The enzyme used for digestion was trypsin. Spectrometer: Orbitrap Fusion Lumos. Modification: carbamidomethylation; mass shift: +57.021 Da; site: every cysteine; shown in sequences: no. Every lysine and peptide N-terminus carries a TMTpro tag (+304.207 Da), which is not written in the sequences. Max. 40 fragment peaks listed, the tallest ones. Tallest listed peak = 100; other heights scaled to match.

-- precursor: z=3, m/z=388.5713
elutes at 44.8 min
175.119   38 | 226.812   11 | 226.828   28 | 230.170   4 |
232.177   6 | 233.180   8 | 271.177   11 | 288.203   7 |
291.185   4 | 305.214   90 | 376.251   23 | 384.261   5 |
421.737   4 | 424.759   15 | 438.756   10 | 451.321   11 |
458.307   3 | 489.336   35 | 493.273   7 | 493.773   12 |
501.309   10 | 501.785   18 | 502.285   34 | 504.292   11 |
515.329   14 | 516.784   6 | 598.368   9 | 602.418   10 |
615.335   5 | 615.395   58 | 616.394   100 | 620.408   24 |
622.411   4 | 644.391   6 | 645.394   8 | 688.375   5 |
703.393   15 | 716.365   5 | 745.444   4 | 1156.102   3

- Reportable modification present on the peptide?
  No, nothing to report.

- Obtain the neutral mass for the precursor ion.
  The calculation (m/z − 1.00728) × 3 returns 1162.692 Da.

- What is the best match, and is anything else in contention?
  * RGMGGLIR (prob. 99%)

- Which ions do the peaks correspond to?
  y1 175.12
y2 288.20
y4 458.31
y5 515.33
y7 703.39
b6^2 438.76
y2-17 271.18
y3-17 384.26
b2-17 501.31
intact tag 305.21

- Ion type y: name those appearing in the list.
  y1, y2, y4, y5 and y7.

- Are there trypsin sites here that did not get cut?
  It contains 1, located after R1.

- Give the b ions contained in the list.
  b6.

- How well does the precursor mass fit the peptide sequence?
  A theoretical m/z of 388.5716 puts the error at -0.7 ppm.